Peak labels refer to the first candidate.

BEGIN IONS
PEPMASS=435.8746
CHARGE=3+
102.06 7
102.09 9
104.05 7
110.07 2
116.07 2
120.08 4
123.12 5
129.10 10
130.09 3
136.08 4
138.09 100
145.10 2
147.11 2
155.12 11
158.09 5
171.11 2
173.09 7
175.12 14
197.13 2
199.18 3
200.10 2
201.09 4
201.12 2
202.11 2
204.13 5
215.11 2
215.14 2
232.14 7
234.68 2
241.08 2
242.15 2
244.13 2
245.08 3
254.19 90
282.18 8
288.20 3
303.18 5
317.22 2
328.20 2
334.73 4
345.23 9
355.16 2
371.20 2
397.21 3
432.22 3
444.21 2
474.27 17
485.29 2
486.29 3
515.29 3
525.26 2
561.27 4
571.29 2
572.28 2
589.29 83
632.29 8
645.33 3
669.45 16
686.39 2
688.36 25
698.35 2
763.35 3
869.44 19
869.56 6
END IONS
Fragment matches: {"y1 +R": 175.12, "y2 +Q": 303.18, "y3 +E": 432.22, "y4 +E": 561.27, "y5 +A": 632.29, "y6 +M": 763.35, "b2 +AE": 201.09, "b5 +TAA": 444.21, "y1-17": 158.09, "b4-18": 355.16, "b6-18": 525.26, "a2": 173.09, "Imm-E": 102.06, "Imm-M": 104.05}
First choice: AETAAVMAEEQR
Est. probability: 90%
Precursor error: -0.8 ppm
Protein: Phage shock protein A homolog (ydjF, P54617)
Residues: 45-56
Measured neutral mass: 1304.602 Da

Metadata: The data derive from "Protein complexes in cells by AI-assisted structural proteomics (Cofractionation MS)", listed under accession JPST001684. The biological source of the sample is Bacillus subtilis subsp. subtilis str. 168. Sample conditions: strain: 168. Proteins were proteolysed with trypsin. Measurements were performed with Q Exactive as the instrument.